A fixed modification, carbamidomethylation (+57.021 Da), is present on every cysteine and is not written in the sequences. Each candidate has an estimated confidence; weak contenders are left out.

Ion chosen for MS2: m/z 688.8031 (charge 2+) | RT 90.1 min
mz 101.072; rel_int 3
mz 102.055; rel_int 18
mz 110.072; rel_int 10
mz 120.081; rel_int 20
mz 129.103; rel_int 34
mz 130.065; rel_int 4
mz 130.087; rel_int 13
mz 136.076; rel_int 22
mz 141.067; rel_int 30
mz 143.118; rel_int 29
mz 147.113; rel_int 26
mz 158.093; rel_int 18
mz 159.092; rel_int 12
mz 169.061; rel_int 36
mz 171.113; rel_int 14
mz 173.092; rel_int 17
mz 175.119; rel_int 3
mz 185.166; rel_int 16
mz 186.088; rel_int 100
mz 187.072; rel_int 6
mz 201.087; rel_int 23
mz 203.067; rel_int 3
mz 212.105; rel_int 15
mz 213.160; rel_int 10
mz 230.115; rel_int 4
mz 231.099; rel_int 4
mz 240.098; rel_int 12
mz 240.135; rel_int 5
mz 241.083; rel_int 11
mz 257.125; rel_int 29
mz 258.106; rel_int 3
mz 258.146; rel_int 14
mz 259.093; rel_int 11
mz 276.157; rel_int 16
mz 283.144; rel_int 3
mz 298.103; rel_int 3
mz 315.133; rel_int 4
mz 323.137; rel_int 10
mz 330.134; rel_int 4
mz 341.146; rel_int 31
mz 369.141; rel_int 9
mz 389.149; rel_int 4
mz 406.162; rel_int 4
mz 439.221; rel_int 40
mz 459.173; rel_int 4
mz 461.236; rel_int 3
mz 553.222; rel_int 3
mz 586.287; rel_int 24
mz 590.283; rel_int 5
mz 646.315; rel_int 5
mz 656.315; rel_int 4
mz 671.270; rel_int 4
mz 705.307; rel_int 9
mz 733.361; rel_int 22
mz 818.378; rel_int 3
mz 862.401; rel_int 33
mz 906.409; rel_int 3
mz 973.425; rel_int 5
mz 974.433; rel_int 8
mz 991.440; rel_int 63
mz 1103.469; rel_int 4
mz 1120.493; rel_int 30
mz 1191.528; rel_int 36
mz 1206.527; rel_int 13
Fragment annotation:
147.113  y1+
276.157  y2+
439.221  y3+
586.287  y4+
733.361  y5+
862.401  y6+
991.440  y7+
1120.493  y8+
1191.528  y9+
186.088  b2+
257.125  b3+
129.103  y1-H2O+
130.087  y1-NH3+
258.146  y2-H2O+
973.425  y7-H2O+
1103.469  y8-NH3+
169.061  b2-NH3+
240.098  b3-NH3+
369.141  b4-NH3+
158.093  a2+
173.092  int(AE-CO)
201.087  int(AE)
231.099  int(EE-CO)
241.083  int(EE-H2O)
259.093  int(EE)
315.133  int(NAE)
406.162  int(EEF)
459.173  int(AEEE)
102.055  immonium E
120.081  immonium F
136.076  immonium Y
Suggested sequence: ANAEEEFFYEK
ID confidence: very high
Other possibilities: -
Share of listed intensity explained: 71%; From protein: BRCA2 and CDKN1A-interacting protein (BCCIP, Q9P287); Organism: Homo sapiens; Precursor neutral mass: 1375.592 Da; Stretches of unproven order: A1-N2

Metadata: Organism: Homo sapiens. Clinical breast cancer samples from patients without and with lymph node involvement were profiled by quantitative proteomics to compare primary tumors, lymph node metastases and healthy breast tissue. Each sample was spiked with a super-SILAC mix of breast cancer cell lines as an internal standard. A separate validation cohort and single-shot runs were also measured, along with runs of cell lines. Experimental condition: material: cell line. Which fragmentation method? HCD.